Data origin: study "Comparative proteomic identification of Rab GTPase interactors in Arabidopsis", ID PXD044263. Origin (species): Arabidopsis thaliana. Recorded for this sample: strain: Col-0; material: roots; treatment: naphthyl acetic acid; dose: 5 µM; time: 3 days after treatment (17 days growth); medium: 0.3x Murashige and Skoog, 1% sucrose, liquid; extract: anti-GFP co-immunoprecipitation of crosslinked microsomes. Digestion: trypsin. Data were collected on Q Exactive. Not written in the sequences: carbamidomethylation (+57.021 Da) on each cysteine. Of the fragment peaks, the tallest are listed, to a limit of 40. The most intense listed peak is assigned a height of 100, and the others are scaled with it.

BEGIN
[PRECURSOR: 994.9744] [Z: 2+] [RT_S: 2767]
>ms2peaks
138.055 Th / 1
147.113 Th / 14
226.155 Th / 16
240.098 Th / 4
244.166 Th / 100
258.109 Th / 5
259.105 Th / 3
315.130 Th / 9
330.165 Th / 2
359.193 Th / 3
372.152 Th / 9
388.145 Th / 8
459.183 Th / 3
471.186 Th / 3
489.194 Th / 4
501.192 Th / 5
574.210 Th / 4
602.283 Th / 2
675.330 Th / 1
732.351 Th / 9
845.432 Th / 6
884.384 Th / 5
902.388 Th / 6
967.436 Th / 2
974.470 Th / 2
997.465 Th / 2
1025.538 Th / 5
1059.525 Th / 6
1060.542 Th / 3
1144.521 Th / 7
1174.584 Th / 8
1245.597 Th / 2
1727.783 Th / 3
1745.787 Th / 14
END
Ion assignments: {"147.113": "y1+ +K", "244.166": "y2+ +P", "359.193": "y3+ +D", "675.330": "y7+", "732.351": "y8+ +G", "845.432": "y9+ +I", "974.470": "y10+ +E", "1174.584": "y12+ +SL", "258.109": "b3+ +(+42.01)-ASG", "315.130": "b4+ +G", "372.152": "b5+ +G", "501.192": "b6+ +E", "902.388": "b10+", "1144.521": "b12+ +LE", "1745.787": "b19+", "226.155": "y2-H2O+", "240.098": "b3-H2O+", "884.384": "b10-H2O+", "997.465": "b11-H2O+", "1727.783": "b19-H2O+", "259.105": "internal-SGGG", "330.165": "internal-SLE"}
Sequence: (+42.01)-ASGGGEADKSLEIGSGTADPK
Est. probability: 99%
Backbone bonds with an ion: 13 of 20
Observed mass: 1987.934 Da